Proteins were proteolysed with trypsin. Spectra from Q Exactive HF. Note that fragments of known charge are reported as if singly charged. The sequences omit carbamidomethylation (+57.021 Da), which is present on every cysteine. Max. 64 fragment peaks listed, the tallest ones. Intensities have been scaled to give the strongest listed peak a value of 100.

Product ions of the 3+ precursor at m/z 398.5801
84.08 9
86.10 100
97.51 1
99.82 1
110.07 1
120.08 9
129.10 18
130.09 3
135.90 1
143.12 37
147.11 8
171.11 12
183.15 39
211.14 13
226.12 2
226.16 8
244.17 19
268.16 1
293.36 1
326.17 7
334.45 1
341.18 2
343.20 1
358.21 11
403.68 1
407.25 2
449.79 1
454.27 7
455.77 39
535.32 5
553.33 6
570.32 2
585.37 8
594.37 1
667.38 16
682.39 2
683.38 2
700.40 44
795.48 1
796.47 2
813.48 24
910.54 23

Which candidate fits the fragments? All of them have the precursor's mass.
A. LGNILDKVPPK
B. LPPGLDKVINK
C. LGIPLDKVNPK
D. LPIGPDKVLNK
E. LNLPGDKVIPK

Choose C, LGIPLDKVNPK. Series b and y, matched ions: 3 for A, 2 for B, 10 for C, 4 for D and 2 for E.

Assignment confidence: 99%
Interpreted peaks: {"immonium K-NH3": 84.08, "immonium L/I": 86.10, "y1-H2O": 129.10, "y1-NH3": 130.09, "a2": 143.12, "y1": 147.11, "b2": 171.11, "int IP-CO": 183.15, "int IP": 211.14, "y2-H2O": 226.16, "y2": 244.17, "int GIP": 268.16, "int PLD": 326.17, "y3-NH3": 341.18, "int DKV": 343.20, "y3": 358.21, "y7++": 407.25, "int PLDK": 454.27, "y8++": 455.77, "int PLDKV": 553.33, "y5": 585.37, "int PLDKVN": 667.38, "y6-H2O": 682.39, "y6-NH3": 683.38, "y6": 700.40, "y7-H2O": 795.48, "y7": 813.48, "y8": 910.54}